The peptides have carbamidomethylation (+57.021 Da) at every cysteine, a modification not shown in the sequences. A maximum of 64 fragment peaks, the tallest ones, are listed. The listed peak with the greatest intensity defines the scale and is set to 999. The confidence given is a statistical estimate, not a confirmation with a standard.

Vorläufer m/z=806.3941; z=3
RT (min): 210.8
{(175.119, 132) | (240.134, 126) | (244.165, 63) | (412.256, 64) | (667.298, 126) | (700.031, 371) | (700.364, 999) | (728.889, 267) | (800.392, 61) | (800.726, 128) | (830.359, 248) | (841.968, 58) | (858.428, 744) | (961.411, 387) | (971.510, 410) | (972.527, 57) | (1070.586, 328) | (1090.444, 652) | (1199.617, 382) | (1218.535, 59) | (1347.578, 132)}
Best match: RSIGEVTDIVEKEMYTFEDR
Estimated confidence: 90%
Elemental formula: C104H165N27O37S
Theoretical neutral mass: 2416.1580 Da
Mass error: +1.0 ppm
Matched intensity: 70%
Backbone bonds with an ion: 9 of 19
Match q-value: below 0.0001
Species: Pseudomonas putida
Precursor neutral mass: 2416.160 Da
Stretches of unproven order: R1-D8, T16-D19
Ions assigned:
{(175.119, 132) y1 | (240.134, 126) unassigned | (244.165, 63) unassigned | (412.256, 64) unassigned | (667.298, 126) y5 | (700.031, 371) unassigned | (700.364, 999) unassigned | (728.889, 267) b13^2+ | (800.392, 61) p-H2O^3+ | (800.726, 128) p-NH3^3+ | (830.359, 248) y6 | (841.968, 58) unassigned | (858.428, 744) b8 | (961.411, 387) y7 | (971.510, 410) b9 | (972.527, 57) unassigned | (1070.586, 328) b10 | (1090.444, 652) y8 | (1199.617, 382) b11 | (1218.535, 59) y9 | (1347.578, 132) y10}

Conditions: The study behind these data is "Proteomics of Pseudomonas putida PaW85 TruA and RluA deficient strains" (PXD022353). Derived from Pseudomonas putida KT2440. Conditions of this sample: strain: PaW85 (KT2440 isogenic); material: whole cells; genotype: rluA deletion; medium: M9 glucose + casamino acids; time: mid-log phase. The digest was prepared with trypsin. Measured on LTQ Orbitrap XL.